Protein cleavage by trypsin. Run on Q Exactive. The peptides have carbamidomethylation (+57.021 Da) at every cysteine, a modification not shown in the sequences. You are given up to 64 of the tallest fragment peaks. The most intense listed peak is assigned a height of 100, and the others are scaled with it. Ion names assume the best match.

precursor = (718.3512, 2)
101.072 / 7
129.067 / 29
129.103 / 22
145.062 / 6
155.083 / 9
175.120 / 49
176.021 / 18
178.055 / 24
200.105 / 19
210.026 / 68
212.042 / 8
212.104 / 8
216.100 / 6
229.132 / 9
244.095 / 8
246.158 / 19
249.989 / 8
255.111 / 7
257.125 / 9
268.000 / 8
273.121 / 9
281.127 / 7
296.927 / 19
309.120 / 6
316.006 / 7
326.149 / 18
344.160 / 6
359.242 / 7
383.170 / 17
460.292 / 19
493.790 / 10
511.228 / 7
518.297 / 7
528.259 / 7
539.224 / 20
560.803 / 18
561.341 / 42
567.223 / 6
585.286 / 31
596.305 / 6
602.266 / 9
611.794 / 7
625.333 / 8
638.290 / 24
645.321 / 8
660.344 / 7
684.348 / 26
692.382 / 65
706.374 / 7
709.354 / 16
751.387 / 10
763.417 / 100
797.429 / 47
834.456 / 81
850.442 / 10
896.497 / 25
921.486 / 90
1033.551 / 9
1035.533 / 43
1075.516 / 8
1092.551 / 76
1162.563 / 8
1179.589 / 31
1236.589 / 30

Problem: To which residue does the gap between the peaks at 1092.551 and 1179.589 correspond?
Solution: Gap 87.038: serine (S), residue mass 87.032.

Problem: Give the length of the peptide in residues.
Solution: Residue count: 16.

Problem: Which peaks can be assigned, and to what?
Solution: y(1) at 175.120, y(2) at 246.158, y(3) at 359.242, y(4) at 460.292, y(5) at 561.341, y(6) at 692.382, y(7) at 763.417, y(8) at 834.456, y(9) at 921.486, y(10) at 1035.533, y(11) at 1092.551, y(12) at 1179.589, b(2) at 129.067, b(3) at 200.105, b(4) at 257.125, b(5) at 344.160, y(2)-NH3 at 229.132, y(12)-NH3 at 1162.563, y(14)-H2O++ at 645.321, b(5)-H2O at 326.149, b(6)-H2O at 383.170, a(2) at 101.072, p-H2O++ at 709.354, int. GS at 145.062, int. AGS at 216.100, int. NSA-H2O at 255.111, int. NSA at 273.121

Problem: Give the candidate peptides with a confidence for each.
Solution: AGAGSGNSAAMTTLAR, very strong, 99%
Likely co-fragmented peptide: DAGASHVIVGHSER, charge 2, m/z 717.86; its peaks: b(3) at 244.095, y(4) at 528.259, b(6) at 539.224, b(7) at 638.290, y(6) at 684.348, y(7) at 797.429, b(9) at 850.442, y(8) at 896.497